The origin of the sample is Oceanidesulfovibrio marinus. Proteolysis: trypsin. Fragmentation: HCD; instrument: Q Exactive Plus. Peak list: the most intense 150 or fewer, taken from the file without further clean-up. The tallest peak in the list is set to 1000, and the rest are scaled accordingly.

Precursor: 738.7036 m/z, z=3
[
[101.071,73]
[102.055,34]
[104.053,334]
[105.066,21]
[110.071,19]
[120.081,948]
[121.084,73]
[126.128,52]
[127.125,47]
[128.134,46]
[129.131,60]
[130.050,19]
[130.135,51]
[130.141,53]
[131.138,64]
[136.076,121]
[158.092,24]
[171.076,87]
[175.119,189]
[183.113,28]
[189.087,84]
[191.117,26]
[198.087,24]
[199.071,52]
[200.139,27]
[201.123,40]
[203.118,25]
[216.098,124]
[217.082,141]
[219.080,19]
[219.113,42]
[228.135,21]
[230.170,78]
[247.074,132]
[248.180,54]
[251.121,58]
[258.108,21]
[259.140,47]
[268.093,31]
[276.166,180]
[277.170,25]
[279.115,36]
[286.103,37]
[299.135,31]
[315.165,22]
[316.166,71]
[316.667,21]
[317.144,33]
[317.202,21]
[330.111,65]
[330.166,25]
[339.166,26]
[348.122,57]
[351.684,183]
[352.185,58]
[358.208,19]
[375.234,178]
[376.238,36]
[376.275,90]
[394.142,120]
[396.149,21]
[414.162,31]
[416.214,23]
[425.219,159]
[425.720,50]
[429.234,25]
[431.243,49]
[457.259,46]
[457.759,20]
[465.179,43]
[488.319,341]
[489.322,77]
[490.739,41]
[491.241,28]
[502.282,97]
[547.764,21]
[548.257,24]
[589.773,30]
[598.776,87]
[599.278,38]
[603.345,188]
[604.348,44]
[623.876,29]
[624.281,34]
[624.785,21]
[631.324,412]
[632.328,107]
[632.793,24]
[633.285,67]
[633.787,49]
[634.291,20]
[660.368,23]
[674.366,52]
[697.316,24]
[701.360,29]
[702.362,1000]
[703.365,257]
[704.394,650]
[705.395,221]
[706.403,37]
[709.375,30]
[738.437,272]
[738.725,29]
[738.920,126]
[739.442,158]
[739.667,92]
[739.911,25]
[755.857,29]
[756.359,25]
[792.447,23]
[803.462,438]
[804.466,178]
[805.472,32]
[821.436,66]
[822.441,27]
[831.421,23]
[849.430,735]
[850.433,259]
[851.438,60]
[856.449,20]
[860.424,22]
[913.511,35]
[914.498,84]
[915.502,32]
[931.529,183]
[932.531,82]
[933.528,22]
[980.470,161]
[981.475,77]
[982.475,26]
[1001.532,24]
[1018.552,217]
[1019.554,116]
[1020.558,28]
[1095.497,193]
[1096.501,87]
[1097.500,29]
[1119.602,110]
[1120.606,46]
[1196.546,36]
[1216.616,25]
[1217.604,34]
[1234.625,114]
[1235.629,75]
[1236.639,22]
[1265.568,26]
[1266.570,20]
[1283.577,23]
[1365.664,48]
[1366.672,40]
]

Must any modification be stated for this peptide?
Yes, the peptide carries a TMT 6/10/11-plex tag on the N-terminus.

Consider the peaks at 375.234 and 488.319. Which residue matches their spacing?
Subtraction gives 113.085, which matches the residue mass of leucine or isoleucine (L/I) (113.084).

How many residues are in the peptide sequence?
18 residues long.

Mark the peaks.
175.119 y1, 276.166 y2, 375.234 y3, 488.319 y4, 603.345 y5, 704.394 y6, 803.462 y7, 1018.552 y9, 1119.602 y10, 1234.625 y11, 1365.664 y12, 317.202 b1, 431.243 b2, 502.282 b3, 631.324 b4, 702.362 b5, 849.430 b6, 980.470 b7, 1095.497 b8, 1196.546 b9, 1283.577 b10, 158.092 y1-NH3, 259.140 y2-NH3, 358.208 y3-NH3, 913.511 y8-H2O, 914.498 y8-NH3, 457.259 y8-H2O^2+, 1001.532 y9-NH3, 1216.616 y11-H2O, 1217.604 y11-NH3, 831.421 b6-H2O, 1265.568 b10-H2O, 674.366 a5, 821.436 a6, 171.076 internal TS-H2O, 183.113 internal VT-H2O, 189.087 internal TS, 191.117 internal AF-CO, 198.087 internal SQ-H2O, 199.071 internal DT-H2O, 200.139 internal QV-CO, 201.123 internal VT, 216.098 internal SQ, 217.082 internal DT, 219.080 internal MD-CO, 219.113 internal AF, 228.135 internal QV, 247.074 internal MD, 251.121 internal FM-CO, 279.115 internal FM, 299.135 internal TSQ-H2O, 315.165 internal SQV, 317.144 internal TSQ, 330.111 internal MDT-H2O, 330.166 internal TDI, 348.122 internal MDT, 394.142 internal FMD, 416.214 internal TSQV, 429.234 internal VTDI, 465.179 internal AFMD, 101.071 immonium Q, 102.055 immonium E, 104.053 immonium M, 120.081 immonium F, 230.170 intact tag, 126.128 reporter ion, 127.125 reporter ion, 128.134 reporter ion, 129.131 reporter ion, 130.135 reporter ion, 130.141 reporter ion, 131.138 reporter ion, 121.084 immonium F isotope, 277.170 y2 isotope, 376.238 y3 isotope, 457.759 y8-H2O^2+ isotope, 489.322 y4 isotope, 604.348 y5 isotope, 632.328 b4 isotope, 703.365 b5 isotope, 705.395 y6 isotope, 706.403 y6 2nd isotope, 804.466 y7 isotope, 805.472 y7 2nd isotope, 822.441 a6 isotope, 850.433 b6 isotope, 851.438 b6 2nd isotope, 915.502 y8-NH3 isotope, 981.475 b7 isotope, 982.475 b7 2nd isotope, 1019.554 y9 isotope, 1020.558 y9 2nd isotope, 1096.501 b8 isotope, 1097.500 b8 2nd isotope, 1120.606 y10 isotope, 1235.629 y11 isotope, 1236.639 y11 2nd isotope, 1266.570 b10-H2O isotope, 1366.672 y12 isotope

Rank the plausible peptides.
(tmt)-SNAEAFMDTSQVTDIVTR
Chance of being right: 99%

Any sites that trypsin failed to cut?
No, none.

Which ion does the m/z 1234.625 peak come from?
mz=1234.625; ion=y11; description=the last 11 residues (DTSQVTDIVTR), charge 1+

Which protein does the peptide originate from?
Methyl-accepting transducer domain-containing protein (E8L03_04810, A0ABX6NE01), residues 458 to 475; it is shared, with other genes numbering 1.

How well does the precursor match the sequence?
Since the calculated m/z is 738.7018, the error works out to +2.4 ppm.